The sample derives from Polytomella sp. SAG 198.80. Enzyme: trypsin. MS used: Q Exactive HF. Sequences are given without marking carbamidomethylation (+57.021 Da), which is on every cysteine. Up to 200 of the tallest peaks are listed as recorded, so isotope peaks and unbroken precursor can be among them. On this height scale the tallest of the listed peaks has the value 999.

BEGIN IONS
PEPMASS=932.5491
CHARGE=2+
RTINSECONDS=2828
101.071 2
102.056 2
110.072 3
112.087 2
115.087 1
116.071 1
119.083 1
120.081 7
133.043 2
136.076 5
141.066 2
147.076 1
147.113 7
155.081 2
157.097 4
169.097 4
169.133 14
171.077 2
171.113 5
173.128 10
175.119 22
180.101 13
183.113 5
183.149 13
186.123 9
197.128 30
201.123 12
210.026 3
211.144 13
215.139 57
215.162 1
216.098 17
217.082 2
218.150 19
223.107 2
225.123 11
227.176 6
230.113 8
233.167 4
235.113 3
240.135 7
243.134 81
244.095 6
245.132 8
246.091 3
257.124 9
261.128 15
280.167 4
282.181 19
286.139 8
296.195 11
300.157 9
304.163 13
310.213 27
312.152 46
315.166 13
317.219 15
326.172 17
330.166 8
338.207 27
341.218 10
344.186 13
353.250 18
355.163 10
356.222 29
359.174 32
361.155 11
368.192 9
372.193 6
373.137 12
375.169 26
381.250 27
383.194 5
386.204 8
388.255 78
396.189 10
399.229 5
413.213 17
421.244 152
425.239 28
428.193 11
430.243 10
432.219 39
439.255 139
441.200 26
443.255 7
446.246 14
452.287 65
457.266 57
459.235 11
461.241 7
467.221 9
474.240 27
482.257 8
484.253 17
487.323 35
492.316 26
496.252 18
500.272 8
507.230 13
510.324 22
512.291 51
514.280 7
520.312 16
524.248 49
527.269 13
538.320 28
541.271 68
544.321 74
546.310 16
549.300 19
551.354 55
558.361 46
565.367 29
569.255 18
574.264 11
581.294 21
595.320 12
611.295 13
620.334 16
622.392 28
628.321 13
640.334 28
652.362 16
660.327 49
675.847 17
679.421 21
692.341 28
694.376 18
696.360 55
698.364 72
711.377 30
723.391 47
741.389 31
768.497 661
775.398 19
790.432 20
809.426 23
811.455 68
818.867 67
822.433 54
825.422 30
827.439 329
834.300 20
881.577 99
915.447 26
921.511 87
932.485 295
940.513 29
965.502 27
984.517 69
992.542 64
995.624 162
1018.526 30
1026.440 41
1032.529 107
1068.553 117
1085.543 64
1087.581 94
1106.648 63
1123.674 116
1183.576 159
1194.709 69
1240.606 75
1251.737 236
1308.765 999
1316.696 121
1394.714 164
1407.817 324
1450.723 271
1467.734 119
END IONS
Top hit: ELLTVGGAQNLPLAVAVAK [0.99]
Mods: none
Elemental formula: C84H146N22O25
Precursor mass error: +0.4 ppm
Intensity explained: 46%
Protein match: Clathrin heavy chain (PPAR00522_LOCUS12783, A0A7S0V4E8)
Protein positions: 675-693
Measured neutral mass: 1863.084 Da
Annotated peaks: Q immonium (101.071), a1 (102.056), y1 (147.113), int. VG (157.097), int. AV (171.113), int. LP-CO (183.149), y2-NH3 (201.123), int. LP (211.144), a2 (215.139), y2 (218.150), b2-H2O (225.123), int. LL (227.176), b2 (243.134), int. GAQ (257.124), int. PLA (282.181), int. TVGG (315.166), y3 (317.219), b3-H2O (338.207), int. AVAV (341.218), b3 (356.222), int. PLAV (381.250), y4 (388.255), b4-H2O (439.255), int. PLAVA (452.287), b4 (457.266), y5 (487.323), b5-H2O (538.320), int. PLAVAV (551.354), y6 (558.361), b7-H2O (652.362), b8-H2O (723.391), y8 (768.497), y9 (881.577), b10-H2O (965.502), y10 (995.624), y11-NH3 (1106.648), y11 (1123.674), y12 (1194.709), y13 (1251.737), y14 (1308.765), y15 (1407.817)